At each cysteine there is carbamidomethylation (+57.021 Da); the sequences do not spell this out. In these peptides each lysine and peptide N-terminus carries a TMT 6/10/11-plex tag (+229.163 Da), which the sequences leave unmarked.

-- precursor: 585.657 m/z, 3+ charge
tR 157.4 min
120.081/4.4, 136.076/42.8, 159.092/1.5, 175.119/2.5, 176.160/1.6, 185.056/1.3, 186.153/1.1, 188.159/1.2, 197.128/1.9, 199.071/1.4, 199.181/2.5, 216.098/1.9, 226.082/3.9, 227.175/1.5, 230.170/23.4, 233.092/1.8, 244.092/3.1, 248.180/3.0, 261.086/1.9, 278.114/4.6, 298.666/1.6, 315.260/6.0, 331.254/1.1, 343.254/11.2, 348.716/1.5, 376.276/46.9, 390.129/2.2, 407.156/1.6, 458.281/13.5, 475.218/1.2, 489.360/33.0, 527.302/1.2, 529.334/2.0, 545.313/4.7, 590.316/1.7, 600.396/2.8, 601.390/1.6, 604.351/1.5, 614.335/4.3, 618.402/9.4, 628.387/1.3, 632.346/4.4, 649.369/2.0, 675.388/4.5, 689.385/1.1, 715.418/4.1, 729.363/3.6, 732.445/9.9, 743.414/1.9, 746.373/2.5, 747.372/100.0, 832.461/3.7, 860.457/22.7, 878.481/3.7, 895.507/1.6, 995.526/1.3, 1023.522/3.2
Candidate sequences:
  LDSSDIYNELK: 99%
PTMs: only the fixed ones
Molecular formula: C72[13C]8H129N15[15N]2O26
Theoretical neutral mass: 1753.9504 Da
Bond coverage: 10 of 10
From protein: Tripeptidyl-peptidase 2 (TPP2, P29144)
Species: Homo sapiens
Measured neutral mass: 1753.949 Da
Peaks accounted for:
120.081/4.4 (?), 136.076/42.8 (Imm-Y), 159.092/1.5 (?), 175.119/2.5 (?), 176.160/1.6 (?), 185.056/1.3 (?), 186.153/1.1 (?), 188.159/1.2 (?), 197.128/1.9 (?), 199.071/1.4 (?), 199.181/2.5 (?), 216.098/1.9 (NE-CO internal), 226.082/3.9 (NE-H2O internal), 227.175/1.5 (?), 230.170/23.4 (whole tag), 233.092/1.8 (?), 244.092/3.1 (NE internal), 248.180/3.0 (?), 261.086/1.9 (?), 278.114/4.6 (YN internal), 298.666/1.6 (?), 315.260/6.0 (a1), 331.254/1.1 (?), 343.254/11.2 (b1), 348.716/1.5 (?), 376.276/46.9 (y1), 390.129/2.2 (?), 407.156/1.6 (YNE internal), 458.281/13.5 (b2), 475.218/1.2 (?), 489.360/33.0 (y2), 527.302/1.2 (b3-H2O), 529.334/2.0 (?), 545.313/4.7 (b3), 590.316/1.7 (?), 600.396/2.8 (y3-H2O), 601.390/1.6 (?), 604.351/1.5 (a4), 614.335/4.3 (b4-H2O), 618.402/9.4 (y3), 628.387/1.3 (?), 632.346/4.4 (b4), 649.369/2.0 (?), 675.388/4.5 (?), 689.385/1.1 (?), 715.418/4.1 (y4-NH3), 729.363/3.6 (b5-H2O), 732.445/9.9 (y4), 743.414/1.9 (?), 746.373/2.5 (?), 747.372/100.0 (b5), 832.461/3.7 (a6), 860.457/22.7 (b6), 878.481/3.7 (y5-NH3), 895.507/1.6 (y5), 995.526/1.3 (a7), 1023.522/3.2 (b7)

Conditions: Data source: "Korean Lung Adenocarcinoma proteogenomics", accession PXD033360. Sample: Homo sapiens. Experimental condition: material: lung tissue; clinical group: never-smoker lung adenocarcinoma without EGFR or ALK alteration; extract: tryptic peptides, high-pH reversed-phase fraction, global proteome; fraction: 10. For digestion, trypsin was used. Fragmentation was carried out by HCD, with Q Exactive as the instrument.